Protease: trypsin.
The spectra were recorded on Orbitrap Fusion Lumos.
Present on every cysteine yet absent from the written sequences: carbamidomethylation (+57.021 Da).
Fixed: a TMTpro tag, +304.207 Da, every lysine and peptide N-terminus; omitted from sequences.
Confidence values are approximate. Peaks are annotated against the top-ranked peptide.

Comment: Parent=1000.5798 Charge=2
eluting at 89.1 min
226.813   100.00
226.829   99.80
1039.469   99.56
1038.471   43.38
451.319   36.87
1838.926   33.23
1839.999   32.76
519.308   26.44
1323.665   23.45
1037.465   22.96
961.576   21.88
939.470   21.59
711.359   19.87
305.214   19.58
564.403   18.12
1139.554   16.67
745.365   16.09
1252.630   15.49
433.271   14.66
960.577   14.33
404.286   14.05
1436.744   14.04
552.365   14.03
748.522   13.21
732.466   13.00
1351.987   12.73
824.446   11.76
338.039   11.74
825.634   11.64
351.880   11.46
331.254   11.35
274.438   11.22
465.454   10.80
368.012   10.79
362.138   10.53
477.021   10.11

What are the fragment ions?
y1 at 451.319, y2 at 564.403, y4 at 748.522, b1 at 433.271, b3 at 711.359, b4 at 824.446, b5 at 939.470, b7 at 1139.554, b8 at 1252.630, b9 at 1323.665, b10 at 1436.744, intact tag at 305.214

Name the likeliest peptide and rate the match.
  QYDIN[+0.9840]EAIALLK | very strong, 99%

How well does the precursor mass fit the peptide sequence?
The calculated m/z is 1000.5816, so the error is -1.8 ppm.

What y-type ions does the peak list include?
y1, y2 and y4.